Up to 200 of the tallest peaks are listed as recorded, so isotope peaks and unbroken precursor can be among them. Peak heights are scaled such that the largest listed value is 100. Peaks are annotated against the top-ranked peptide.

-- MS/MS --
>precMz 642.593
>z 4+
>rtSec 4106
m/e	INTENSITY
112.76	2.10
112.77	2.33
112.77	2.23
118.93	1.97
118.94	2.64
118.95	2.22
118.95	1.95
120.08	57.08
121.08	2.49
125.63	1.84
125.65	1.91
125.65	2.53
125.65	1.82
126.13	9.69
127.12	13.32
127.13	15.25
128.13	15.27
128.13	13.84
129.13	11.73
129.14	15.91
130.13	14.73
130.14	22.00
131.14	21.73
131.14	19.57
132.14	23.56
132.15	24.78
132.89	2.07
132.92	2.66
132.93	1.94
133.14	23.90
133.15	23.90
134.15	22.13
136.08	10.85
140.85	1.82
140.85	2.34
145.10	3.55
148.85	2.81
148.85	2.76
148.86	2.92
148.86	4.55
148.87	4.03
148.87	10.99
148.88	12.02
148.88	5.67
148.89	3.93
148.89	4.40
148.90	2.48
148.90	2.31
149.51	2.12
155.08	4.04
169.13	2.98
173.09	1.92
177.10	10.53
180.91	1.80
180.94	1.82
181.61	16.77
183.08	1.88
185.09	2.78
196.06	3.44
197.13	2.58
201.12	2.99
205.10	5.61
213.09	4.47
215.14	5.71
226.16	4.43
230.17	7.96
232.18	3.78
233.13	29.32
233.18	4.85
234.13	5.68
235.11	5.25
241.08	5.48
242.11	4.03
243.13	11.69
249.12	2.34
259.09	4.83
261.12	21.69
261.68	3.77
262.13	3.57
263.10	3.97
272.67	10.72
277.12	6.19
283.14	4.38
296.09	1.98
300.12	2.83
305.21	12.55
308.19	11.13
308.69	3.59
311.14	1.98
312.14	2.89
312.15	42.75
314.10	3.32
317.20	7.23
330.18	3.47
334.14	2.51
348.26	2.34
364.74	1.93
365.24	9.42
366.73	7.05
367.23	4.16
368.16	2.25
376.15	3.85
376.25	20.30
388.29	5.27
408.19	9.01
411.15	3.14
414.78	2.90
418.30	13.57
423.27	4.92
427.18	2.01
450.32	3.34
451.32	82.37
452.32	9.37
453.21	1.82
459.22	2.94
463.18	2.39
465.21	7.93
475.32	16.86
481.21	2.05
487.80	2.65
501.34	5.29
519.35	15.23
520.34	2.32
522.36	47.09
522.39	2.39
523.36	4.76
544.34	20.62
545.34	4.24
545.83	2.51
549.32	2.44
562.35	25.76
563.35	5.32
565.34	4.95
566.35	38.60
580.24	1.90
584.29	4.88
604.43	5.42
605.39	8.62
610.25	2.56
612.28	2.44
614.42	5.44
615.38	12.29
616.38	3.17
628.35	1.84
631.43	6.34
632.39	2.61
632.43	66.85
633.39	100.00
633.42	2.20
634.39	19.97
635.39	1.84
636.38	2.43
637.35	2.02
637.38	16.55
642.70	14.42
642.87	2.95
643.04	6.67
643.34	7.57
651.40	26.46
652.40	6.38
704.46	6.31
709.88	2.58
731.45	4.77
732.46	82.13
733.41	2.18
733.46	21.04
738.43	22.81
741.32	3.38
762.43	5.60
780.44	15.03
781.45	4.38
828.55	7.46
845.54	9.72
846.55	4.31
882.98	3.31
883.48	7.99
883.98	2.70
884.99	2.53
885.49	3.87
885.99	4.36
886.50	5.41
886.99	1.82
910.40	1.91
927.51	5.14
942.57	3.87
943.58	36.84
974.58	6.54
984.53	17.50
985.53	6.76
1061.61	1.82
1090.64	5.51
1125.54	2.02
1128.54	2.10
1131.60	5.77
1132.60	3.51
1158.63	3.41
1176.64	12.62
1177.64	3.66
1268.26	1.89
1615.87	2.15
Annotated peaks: y1 +K(tmtpro) 451.32; y1^2 226.16; y2 +A 522.36; y2^2 261.68; y3 +E 651.40; y4 +E 780.44; y5 +F 927.51; y6 +G 984.53; y7 +F 1131.60; b1 +(tmtpro)-A 376.25; b2 +V 475.32; b3 +S 562.35; b4 +A 633.39; b5 +V 732.46; b6 +L 845.54; b7 +E 974.58; b8 +S 1061.61; b9 +D 1176.64; y3-H2O^2 317.20; y4-H2O 762.43; b3-H2O 544.34; b4-H2O 615.38; b9-H2O 1158.63; a1 348.26; a4 605.39; a5 704.46; int. FG-CO 177.10; int. DP-CO 185.09; int. FG 205.10; int. DP 213.09; int. LE-CO 215.14; int. PY-CO 233.13; int. EE-H2O 241.08; int. LE 243.13; int. FE-CO 249.12; int. EE 259.09; int. PY 261.12; int. FE 277.12; int. YF-CO 283.14; int. SDP 300.12; int. YF 311.14; int. GFE 334.14; int. YFG 368.16; int. DPY 376.15; int. PYF 408.19; int. SDPY 463.18; int. PYFG 465.21; int. FGFE 481.21; int. PYFGF 612.28; int. PYFGFE 741.32; imm. F 120.08; imm. Y 136.08; whole tag 305.21; tag reporter 126.13; tag reporter 127.12; tag reporter 127.13; tag reporter 128.13; tag reporter 128.13; tag reporter 129.13; tag reporter 129.14; tag reporter 130.13; tag reporter 130.14; tag reporter 131.14; tag reporter 131.14; tag reporter 132.14; tag reporter 132.15; tag reporter 133.14; tag reporter 133.15; tag reporter 134.15; imm. F isotope 121.08; int. PY-CO isotope 234.13; int. PY isotope 262.13; y1 isotope 452.32; y2 isotope 523.36; b3-H2O isotope 545.34; b3 isotope 563.35; b4-H2O isotope 616.38; b4 isotope 634.39; b4 2nd isotope 635.39; y3 isotope 652.40; b5 isotope 733.46; y4 isotope 781.45; b6 isotope 846.55; y6 isotope 985.53; y7 isotope 1132.60; b9 isotope 1177.64
Matches:
1. (tmtpro)-AVSAVLESDPYFGFEEAK(tmtpro) (confidence 0.99)
Modifications: a TMTpro tag on the N-terminus and a TMTpro tag on K18 | Theoretical neutral mass: 2566.3452 Da | Intensity explained: 64% | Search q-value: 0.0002 | Measured neutral mass: 2566.343 Da

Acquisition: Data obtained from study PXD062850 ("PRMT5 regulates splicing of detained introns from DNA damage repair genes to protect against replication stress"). organism=Homo sapiens. Recorded for this sample: material: Merkel cell carcinoma cells. Digestion of the proteins employed trypsin. Instrument used: Orbitrap Eclipse. Fragmentation used: HCD.